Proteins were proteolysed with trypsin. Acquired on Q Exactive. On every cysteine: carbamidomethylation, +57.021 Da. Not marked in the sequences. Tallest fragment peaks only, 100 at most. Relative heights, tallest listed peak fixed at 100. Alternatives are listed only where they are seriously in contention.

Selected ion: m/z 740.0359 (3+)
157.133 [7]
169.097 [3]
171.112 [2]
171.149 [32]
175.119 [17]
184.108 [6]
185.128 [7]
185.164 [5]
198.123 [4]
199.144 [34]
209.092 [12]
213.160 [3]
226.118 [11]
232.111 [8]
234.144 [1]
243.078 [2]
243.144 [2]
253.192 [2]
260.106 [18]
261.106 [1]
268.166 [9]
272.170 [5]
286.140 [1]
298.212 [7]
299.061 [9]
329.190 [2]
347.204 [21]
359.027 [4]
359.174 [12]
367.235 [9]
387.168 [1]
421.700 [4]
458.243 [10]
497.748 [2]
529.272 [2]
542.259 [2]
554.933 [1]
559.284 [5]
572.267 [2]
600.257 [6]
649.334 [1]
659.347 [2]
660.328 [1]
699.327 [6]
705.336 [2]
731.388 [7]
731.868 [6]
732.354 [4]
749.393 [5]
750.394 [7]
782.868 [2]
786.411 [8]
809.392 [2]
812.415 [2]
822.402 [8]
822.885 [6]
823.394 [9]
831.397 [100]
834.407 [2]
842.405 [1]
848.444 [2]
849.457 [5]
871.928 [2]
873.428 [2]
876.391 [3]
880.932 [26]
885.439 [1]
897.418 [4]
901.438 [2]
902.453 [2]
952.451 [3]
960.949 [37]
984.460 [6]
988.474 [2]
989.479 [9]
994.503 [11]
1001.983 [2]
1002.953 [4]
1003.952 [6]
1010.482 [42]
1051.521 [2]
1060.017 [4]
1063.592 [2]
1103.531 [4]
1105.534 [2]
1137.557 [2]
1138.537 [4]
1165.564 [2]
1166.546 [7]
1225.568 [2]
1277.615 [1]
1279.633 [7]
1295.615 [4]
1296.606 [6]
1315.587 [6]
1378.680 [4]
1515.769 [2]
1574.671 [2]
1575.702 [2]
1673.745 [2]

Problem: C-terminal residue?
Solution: Arginine, symbol R.

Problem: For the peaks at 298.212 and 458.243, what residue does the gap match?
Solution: The step is 160.031; cysteine (C) with carbamidomethylation has residue mass 160.031 and matches it.

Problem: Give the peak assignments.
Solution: 831.40 is y14^2, 1010.48 is y17^2, 960.95 is y16^2, 199.14 is b2, 171.15 is a2, 880.93 is y15^2, 347.20 is y3, 260.11 is VC internal, 175.12 is y1, 359.17 is VVC internal, 458.24 is b4, 823.39 is y14-17^2 isotope, 786.41 is y7, 232.11 is VC-28 internal, 298.21 is b3, 822.89 is y14-17^2, 559.28 is y5, 732.35 is y12^2, 1060.02 is y18^2, 529.27 is y9^2, 782.87 is y13^2, 901.44 is y8, 329.19 is y3-18, 542.26 is y5-17, 871.93 is y15-18^2

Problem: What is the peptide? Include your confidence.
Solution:
1. VVVCVPTYNERDNLPDTAR (prob. 0.99)
Looks chimeric with: NKPAMYHVIGDPTFCASAIK/3 at m/z 740.70, with 243.14 is b2, 649.33 is y6, 705.34 is b6, 994.50 is y9, 1166.55 is y11, 1279.63 is y12, 1515.77 is y14